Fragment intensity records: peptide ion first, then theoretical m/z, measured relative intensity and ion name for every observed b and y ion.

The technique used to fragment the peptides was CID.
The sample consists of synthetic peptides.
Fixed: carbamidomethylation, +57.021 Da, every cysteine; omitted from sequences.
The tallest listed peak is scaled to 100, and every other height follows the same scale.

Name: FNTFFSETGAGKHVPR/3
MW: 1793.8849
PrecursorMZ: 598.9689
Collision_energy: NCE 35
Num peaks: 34
175.12 1 y1+
186.12 1 y3++
254.65 3 y4++
262.12 13 b2+
272.17 2 y2+
347.21 1 y6++
363.17 5 b3+
371.24 1 y3+
411.24 1 y8++
461.76 6 y9++
508.30 4 y4+
510.23 2 b4+
526.29 5 y10++
569.80 13 y11++
636.39 1 y5+
643.34 65 y12++
644.30 14 b12++
657.30 1 b5+
693.42 1 y6+
712.83 1 b13++
716.87 52 y13++
744.34 1 b6+
762.37 1 b14++
764.45 1 y7+
767.39 100 y14++
821.47 1 y8+
824.42 11 y15++
873.38 1 b7+
922.52 1 y9+
974.43 1 b8+
1031.45 1 b9+
1051.56 1 y10+
1285.66 1 y12+
1287.60 1 b12+

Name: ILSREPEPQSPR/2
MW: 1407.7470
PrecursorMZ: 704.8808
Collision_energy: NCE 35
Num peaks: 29
227.18 3 b2+
272.17 4 y2+
314.21 1 b3+
357.18 1 y6++
359.20 2 y3+
405.71 1 y7++
413.23 1 b7++
470.23 14 y8++
470.31 14 b4+
487.26 1 y4+
525.78 1 b9++
548.28 2 y9++
569.30 1 b10++
584.32 100 y5+
591.80 6 y10++
599.35 27 b5+
648.34 4 y11++
696.40 27 b6+
713.36 1 y6+
810.41 62 y7+
825.45 91 b7+
922.50 3 b8+
939.45 17 y8+
1050.56 10 b9+
1095.55 1 y9+
1137.59 11 b10+
1182.59 1 y10+
1234.64 2 b11+
1295.67 1 y11+

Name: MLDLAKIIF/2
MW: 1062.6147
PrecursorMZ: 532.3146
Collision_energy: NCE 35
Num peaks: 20
166.09 26 y1+
245.13 22 b2+
279.17 15 y2+
296.20 1 y5++
360.16 18 b3+
392.25 2 y3+
393.23 5 b7++
410.25 1 y7++
449.78 30 b8++
466.79 3 y8++
473.24 14 b4+
520.35 14 y4+
544.28 11 b5+
591.39 28 y5+
672.37 5 b6+
704.47 14 y6+
785.46 40 b7+
819.50 71 y7+
898.54 100 b8+
932.58 9 y8+